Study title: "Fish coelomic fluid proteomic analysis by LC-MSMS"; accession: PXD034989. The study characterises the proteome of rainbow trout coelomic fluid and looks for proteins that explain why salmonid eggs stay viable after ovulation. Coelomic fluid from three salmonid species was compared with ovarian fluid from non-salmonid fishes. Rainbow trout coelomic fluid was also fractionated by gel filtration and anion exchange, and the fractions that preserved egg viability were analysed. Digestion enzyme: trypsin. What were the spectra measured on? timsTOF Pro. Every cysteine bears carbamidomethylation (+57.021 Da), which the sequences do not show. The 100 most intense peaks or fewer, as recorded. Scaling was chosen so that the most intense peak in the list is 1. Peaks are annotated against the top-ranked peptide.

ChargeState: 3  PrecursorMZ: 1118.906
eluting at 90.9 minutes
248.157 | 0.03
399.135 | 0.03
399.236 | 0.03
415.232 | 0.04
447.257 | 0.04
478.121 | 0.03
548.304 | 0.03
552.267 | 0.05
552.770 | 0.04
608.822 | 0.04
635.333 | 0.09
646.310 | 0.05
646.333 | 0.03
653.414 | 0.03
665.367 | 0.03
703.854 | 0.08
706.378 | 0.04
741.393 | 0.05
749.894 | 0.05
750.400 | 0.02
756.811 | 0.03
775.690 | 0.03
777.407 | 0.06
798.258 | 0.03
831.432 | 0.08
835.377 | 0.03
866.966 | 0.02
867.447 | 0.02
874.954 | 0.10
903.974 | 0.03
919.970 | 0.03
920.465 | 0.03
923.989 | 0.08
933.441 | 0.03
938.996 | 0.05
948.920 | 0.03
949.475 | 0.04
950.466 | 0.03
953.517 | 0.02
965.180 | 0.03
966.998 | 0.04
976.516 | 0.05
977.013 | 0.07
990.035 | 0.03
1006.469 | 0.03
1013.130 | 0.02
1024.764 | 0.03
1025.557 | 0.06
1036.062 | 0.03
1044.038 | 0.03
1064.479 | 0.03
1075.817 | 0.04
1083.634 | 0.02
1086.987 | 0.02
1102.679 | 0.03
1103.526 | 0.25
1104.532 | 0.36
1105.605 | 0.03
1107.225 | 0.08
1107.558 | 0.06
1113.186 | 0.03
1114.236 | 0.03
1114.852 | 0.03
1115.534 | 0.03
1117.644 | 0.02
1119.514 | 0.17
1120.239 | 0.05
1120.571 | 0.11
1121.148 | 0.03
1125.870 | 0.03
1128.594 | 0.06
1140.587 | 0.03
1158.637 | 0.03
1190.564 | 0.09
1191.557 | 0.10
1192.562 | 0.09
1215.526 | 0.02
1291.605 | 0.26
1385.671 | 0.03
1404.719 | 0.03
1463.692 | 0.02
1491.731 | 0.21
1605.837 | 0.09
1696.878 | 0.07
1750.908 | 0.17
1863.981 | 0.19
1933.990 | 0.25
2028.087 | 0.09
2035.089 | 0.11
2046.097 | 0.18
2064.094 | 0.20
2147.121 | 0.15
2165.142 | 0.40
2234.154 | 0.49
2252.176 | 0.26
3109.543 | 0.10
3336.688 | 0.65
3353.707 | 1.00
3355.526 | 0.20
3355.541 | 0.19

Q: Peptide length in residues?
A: Its length is 33 residues.

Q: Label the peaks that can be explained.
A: y2 248.16, int. LER 399.24, int. PFAV 415.23, y4 447.26, y5 548.30, y12^2 552.27, y12^2 isotope 552.77, y6 635.33, y14^2 646.31, y7 706.38, b14-H2O^2 749.89, b14-H2O^2 isotope 750.40, y8 777.41, b15-H2O^2 831.43, b16-H2O^2 866.97, b16-NH3^2 867.45, y19^2 919.97, y19^2 isotope 920.47, b17-NH3^2 923.99, y10 949.48, b18-H2O^2 967.00, y11 1006.47, y12 1103.53, b10 1128.59, y13 1190.56, y13 isotope 1191.56, y13 2nd isotope 1192.56, y14 1291.61, y15 1404.72, y16 1491.73, b16 1750.91, b17 1863.98, b18-NH3 1933.99, b19-H2O 2046.10, b19 2064.09, b20-H2O 2147.12, b20 2165.14, b21-H2O 2234.15, b21 2252.18, y31-NH3 3109.54

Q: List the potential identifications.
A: LDSLERPFAVSITSYALSLTSPGGDAASTAQTK, 0.99

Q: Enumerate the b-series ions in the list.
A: b10, b16, b17, b19, b20 and b21.

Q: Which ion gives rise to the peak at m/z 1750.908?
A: The peak at m/z 1750.908 is assigned to b16, which represents the first 16 residues (LDSLERPFAVSITSYA), charge 1+.

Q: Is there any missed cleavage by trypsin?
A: No missed sites.

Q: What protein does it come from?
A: Complement component 4 (A0A8C7U7L7, Oncorhynchus mykiss), residues 1116 to 1148; the same sequence is also encoded elsewhere (other genes: 1).